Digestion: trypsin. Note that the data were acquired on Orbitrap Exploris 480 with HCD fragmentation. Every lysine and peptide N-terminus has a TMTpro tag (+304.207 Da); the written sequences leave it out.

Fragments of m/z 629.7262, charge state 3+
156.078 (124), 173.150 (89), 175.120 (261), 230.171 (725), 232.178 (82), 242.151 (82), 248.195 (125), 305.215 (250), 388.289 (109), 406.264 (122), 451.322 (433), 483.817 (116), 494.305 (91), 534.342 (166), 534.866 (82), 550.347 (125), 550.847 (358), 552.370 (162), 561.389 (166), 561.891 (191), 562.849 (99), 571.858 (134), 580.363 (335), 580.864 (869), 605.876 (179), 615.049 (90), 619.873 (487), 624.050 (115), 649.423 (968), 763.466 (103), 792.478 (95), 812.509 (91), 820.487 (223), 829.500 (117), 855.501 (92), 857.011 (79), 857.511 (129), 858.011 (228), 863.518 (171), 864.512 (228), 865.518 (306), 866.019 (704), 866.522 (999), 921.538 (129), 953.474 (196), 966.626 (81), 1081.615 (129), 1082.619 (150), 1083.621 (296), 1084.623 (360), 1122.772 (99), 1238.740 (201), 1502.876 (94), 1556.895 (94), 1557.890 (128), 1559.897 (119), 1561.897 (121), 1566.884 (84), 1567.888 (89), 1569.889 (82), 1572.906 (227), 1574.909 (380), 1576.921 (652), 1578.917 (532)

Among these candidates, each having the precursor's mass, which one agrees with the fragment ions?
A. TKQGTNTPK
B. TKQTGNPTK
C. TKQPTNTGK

TKQTGNPTK (B). Series b and y, matched ions: 11 for A, 13 for B and 5 for C.

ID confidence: high
Matched peaks: 649.423 is y(3), 619.873 is b(6)(2+), 451.322 is y(1), 305.215 is tag ion, 820.487 is y(5), 1238.740 is b(6), 534.342 is b(4)(2+), 552.370 is y(2), 921.538 is y(6), 406.264 is b(1), 483.817 is b(3)(2+), 624.050 is parent-NH3(3+), 763.466 is y(4), 562.849 is b(5)(2+), 966.626 is b(3)